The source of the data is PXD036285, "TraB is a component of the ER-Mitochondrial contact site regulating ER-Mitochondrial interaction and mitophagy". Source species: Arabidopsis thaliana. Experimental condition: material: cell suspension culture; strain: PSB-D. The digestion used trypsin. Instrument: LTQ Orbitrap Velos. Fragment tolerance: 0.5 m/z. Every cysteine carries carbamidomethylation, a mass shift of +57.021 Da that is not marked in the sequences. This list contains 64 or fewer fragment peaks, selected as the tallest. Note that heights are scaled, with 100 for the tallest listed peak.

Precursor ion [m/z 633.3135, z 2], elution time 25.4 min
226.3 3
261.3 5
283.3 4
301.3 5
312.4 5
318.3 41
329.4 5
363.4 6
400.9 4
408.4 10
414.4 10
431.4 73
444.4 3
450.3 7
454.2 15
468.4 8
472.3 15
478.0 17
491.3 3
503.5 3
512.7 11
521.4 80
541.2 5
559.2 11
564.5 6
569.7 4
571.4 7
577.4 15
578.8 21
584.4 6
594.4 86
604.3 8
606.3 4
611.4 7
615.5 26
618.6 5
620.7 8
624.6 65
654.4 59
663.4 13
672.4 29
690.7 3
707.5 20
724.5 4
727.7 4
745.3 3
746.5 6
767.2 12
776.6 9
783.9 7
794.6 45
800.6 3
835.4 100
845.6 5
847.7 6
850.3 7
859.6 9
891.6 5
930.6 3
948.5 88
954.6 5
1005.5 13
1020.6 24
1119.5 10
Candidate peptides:
1. (-17.03)-QISCSLYLGNK [0.99]
Formula: C55H88N14O18S; Precursor error: +0.2 ppm; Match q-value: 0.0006; Protein match: Vesicle-associated protein 1-2 (PVA12, Q9SHC8); Position in protein: 22-32; Taxon: Arabidopsis thaliana; Residues the ladder does not order: Q1-I2
Fragment ions:
y2: 261.3
y3-NH3: 301.3
y3: 318.3
y4-NH3: 414.4
y4: 431.4
a4: 444.4
b4-H2O: 454.2
b4: 472.3
y8^2: 478.0
y9^2: 521.4
b5-H2O: 541.2
b5: 559.2
y5-NH3: 577.4
y5: 594.4
precursor-H2O^2: 624.6
b6-H2O: 654.4
b6: 672.4
y6: 707.5
y7-H2O: 776.6
y7: 794.6
b7: 835.4
b8-H2O: 930.6
b8: 948.5
y8: 954.6
b9: 1005.5
b10: 1119.5